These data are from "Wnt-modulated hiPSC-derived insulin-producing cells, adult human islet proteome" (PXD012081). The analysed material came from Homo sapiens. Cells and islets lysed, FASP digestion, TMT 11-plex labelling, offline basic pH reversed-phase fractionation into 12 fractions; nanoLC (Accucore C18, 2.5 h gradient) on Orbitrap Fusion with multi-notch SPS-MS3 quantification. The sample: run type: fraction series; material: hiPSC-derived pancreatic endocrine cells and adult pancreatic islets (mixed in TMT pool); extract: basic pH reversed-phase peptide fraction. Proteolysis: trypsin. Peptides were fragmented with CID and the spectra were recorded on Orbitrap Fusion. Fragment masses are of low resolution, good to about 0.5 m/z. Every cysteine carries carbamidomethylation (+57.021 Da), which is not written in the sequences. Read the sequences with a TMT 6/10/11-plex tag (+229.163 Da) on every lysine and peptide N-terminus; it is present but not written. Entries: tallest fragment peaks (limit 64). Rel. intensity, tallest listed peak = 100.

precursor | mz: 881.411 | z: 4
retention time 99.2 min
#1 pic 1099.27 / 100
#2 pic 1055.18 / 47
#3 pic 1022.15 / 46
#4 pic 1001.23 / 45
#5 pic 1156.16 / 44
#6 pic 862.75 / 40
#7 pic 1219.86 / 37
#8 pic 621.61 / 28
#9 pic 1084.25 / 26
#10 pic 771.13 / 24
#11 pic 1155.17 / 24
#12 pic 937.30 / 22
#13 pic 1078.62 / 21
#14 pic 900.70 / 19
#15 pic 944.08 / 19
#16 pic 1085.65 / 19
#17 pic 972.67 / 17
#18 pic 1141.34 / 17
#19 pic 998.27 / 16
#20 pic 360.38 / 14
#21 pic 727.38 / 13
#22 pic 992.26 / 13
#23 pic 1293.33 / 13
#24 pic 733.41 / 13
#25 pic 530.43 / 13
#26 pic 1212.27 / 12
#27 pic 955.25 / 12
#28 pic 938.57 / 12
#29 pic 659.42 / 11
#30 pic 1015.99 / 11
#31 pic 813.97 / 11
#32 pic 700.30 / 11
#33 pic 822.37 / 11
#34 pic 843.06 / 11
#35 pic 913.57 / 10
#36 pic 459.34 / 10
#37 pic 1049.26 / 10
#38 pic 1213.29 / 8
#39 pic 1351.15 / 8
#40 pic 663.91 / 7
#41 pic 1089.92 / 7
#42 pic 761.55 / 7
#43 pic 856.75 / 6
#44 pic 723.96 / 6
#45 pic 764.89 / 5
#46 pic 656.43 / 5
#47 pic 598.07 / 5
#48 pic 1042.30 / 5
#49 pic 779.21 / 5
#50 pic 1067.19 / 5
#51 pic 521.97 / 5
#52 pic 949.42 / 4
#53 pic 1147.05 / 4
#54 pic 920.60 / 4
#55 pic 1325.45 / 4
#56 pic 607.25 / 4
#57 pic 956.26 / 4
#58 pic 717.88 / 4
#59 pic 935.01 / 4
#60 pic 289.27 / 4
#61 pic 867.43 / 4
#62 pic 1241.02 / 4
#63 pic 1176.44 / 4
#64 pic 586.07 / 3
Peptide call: AEPEAGEEQAGDDRDSGGPVLQFDYEAVANR selected as M+1
Conf.: weak
Competing matches: AEPEAGEEQAGDDRDSGGPVLQ(deam)FDYEAVANR [very weak]; AEPEAGEEQ(deam)AGDDRDSGGPVLQFDYEAVANR [very weak]
Neutral mass: 3521.615 Da (M+1 peak)
Matched peaks, taking the likeliest candidate:
ion	m/z
y2	289.27
y3	360.38
y4	459.34
y5	530.43
b4	656.43
y6	659.42
b5	727.38
y13^2	761.55
y7	822.37
b14^2	843.06
b15^2	900.70
b7 or y25^3	913.57
b16-H2O^2	935.01
y8	937.30
b16^2	944.08
b17^2	972.67
b18^2	1001.23
b8	1042.30
y19^2	1055.18
b20^2	1099.27
y21^2	1141.34
y22^2	1176.44
b22^2	1219.86
b23^2	1293.33
y11	1325.45